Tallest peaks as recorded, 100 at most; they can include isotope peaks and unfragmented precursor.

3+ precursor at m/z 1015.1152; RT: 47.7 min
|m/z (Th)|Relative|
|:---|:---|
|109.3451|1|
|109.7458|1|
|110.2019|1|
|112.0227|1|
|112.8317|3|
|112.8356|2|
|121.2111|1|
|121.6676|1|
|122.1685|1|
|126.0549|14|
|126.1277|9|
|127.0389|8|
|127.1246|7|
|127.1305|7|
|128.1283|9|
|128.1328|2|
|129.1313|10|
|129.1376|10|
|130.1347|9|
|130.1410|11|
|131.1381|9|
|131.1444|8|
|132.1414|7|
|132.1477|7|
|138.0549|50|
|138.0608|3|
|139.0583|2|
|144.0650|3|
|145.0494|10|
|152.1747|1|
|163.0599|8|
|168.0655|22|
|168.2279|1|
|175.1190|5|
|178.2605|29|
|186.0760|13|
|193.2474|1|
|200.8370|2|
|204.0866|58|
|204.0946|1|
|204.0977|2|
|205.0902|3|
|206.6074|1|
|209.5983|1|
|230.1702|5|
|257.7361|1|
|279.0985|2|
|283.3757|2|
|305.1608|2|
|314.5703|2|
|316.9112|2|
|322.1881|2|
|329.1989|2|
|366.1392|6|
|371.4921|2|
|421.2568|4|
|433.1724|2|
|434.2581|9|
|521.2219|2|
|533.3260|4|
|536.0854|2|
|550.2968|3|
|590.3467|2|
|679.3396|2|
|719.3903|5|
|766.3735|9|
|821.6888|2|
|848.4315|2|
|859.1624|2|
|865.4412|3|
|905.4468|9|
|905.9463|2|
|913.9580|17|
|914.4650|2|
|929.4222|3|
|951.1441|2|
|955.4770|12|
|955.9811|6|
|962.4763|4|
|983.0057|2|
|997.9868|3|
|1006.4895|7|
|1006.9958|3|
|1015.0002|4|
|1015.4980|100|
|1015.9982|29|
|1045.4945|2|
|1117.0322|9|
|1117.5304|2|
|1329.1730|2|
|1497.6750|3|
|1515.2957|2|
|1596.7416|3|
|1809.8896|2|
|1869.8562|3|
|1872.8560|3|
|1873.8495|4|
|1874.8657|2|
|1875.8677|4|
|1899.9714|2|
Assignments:
175.1190  y1
322.1881  y2
421.2568  y3
550.2968  y4
679.3396  y5
766.3735  y6
865.4412  y7
434.2581  b1
533.3260  b2
590.3467  b3
719.3903  b4
848.4315  b5
962.4763  b6
305.1608  y2-NH3
138.0549  HexNAc fragment oxonium
144.0650  HexNAc fragment oxonium
168.0655  HexNAc-2H2O oxonium
186.0760  HexNAc-H2O oxonium
204.0866  HexNAc oxonium
366.1392  HexHexNAc oxonium
913.9580  Y0 2+
1117.0322  Y2 2+
126.1277  reporter
127.1246  reporter
127.1305  reporter
128.1283  reporter
128.1328  reporter
129.1313  reporter
129.1376  reporter
130.1347  reporter
130.1410  reporter
131.1381  reporter
131.1444  reporter
132.1414  reporter
132.1477  reporter
139.0583  HexNAc fragment oxonium M+1
205.0902  HexNAc oxonium M+1
914.4650  Y0 2+ M+1
1117.5304  Y2 2+ M+1
Sequence: [TMTpro]-EVGEEN[Glycan:HexNAc2Hex5]VSEEVFR - good, 90%
Monoisotopic mass: 3042.3247 Da
Mass error: -0.3 ppm
Share of listed intensity explained: 51%
From protein: Histidine-rich calcium-binding protein (Hrc, Q9WVE4)
Location: 97-109
Species: Mus musculus

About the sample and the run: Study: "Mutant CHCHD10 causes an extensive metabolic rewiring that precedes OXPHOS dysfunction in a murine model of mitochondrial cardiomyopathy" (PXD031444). organism=Mus musculus. Sample conditions: material: heart. The peptides result from digestion with trypsin. Instrument: Orbitrap Fusion Lumos; fragmentation: HCD.